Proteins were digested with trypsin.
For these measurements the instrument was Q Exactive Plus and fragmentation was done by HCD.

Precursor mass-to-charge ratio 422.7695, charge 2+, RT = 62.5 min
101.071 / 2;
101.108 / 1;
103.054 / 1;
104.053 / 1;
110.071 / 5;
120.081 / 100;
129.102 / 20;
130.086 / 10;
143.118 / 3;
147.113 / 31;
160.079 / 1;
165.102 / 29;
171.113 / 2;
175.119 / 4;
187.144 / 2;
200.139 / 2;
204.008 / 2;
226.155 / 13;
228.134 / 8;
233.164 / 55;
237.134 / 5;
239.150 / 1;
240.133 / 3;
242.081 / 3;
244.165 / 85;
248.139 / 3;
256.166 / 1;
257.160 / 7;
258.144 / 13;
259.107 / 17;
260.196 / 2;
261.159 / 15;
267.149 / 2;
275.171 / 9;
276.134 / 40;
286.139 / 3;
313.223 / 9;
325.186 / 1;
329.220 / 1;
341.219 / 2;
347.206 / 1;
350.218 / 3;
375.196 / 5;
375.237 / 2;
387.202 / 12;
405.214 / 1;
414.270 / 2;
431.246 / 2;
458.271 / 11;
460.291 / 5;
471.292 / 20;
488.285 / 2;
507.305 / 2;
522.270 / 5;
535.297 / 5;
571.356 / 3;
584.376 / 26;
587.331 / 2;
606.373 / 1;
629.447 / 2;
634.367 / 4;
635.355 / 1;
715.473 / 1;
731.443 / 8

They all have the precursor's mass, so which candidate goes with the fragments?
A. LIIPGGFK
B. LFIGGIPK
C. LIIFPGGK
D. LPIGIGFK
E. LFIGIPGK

B - LFIGGIPK. How many b and y ions does each candidate match? 2 for A, 8 for B, 4 for C, 3 for D and 6 for E.

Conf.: 0.99
Ion assignments: [(147.113, "y1"), (244.165, "y2"), (414.270, "y4"), (471.292, "y5"), (584.376, "y6"), (731.443, "y7"), (261.159, "b2"), (488.285, "b5"), (129.102, "y1-H2O"), (130.086, "y1-NH3"), (226.155, "y2-H2O"), (233.164, "a2"), (460.291, "a5"), (143.118, "int. IG-CO"), (171.113, "int. IG"), (228.134, "int. IGG"), (325.186, "int. GGIP"), (341.219, "int. IGGI"), (101.108, "immonium K"), (120.081, "immonium F")]
Likely co-fragmented peptide: VHIGQVIM(ox)SIR [z=3] - y1 175.119, b2 237.134, b3 350.218, y3 375.237, y4 522.270, b5 535.297, b6 634.367, y5 635.355